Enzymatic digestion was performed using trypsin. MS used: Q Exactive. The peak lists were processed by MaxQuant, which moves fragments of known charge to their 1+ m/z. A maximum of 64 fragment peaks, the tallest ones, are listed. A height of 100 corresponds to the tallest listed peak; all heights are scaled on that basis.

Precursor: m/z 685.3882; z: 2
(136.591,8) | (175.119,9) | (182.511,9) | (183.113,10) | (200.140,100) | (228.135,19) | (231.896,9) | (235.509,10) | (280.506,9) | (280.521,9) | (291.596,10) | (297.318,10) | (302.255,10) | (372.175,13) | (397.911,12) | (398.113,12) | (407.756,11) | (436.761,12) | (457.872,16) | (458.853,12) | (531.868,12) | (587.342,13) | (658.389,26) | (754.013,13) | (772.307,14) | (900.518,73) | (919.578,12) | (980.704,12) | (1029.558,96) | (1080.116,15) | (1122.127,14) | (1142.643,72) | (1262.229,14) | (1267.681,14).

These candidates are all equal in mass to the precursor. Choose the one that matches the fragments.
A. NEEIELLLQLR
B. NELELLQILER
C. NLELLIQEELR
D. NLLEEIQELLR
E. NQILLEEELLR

Candidate D.

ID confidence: firm
Identified fragments:
* 175.119 = y1
* 200.140 = a2
* 228.135 = b2
* 372.175 = int(LEE)
* 658.389 = y5
* 900.518 = y7
* 1029.558 = y8
* 1142.643 = y9